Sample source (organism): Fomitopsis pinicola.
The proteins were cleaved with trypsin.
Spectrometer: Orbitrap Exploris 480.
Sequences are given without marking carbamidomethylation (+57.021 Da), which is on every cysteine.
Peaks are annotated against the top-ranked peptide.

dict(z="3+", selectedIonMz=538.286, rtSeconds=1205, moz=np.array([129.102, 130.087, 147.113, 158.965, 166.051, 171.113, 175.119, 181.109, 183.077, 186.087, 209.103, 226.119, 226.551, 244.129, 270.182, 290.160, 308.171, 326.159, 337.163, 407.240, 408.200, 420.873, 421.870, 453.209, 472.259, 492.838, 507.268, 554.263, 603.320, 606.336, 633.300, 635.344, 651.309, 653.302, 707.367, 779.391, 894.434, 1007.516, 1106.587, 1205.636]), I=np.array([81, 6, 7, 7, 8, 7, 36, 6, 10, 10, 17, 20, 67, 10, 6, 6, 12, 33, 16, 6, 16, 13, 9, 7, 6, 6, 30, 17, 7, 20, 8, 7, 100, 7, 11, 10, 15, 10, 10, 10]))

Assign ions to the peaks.
175.119: y1 | 453.209: y3 | 554.263: y4 | 651.309: y5 | 326.159: y5^2 | 894.434: y7 | 1007.516: y8 | 1106.587: y9 | 337.163: b3 | 408.200: b4 | 507.268: b5 | 606.336: b6 | 633.300: y5-H2O | 183.077: b2-NH3 | 171.113: int(AV) | 181.109: int(HA-CO) | 209.103: int(HA) | 244.129: int(DK) | 270.182: int(AVV) | 308.171: int(HAV) | 407.240: int(HAVV)

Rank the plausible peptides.
1) AQHAVVLDKPTYDR | 99%

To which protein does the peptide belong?
40S ribosomal protein S25 (FOMPIDRAFT_1022498, S8EII4, Fomitopsis schrenkii), residues 31 to 44.

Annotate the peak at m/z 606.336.
m/z 606.336 is assigned as b6, that is, the first 6 residues (AQHAVV), charge 1+.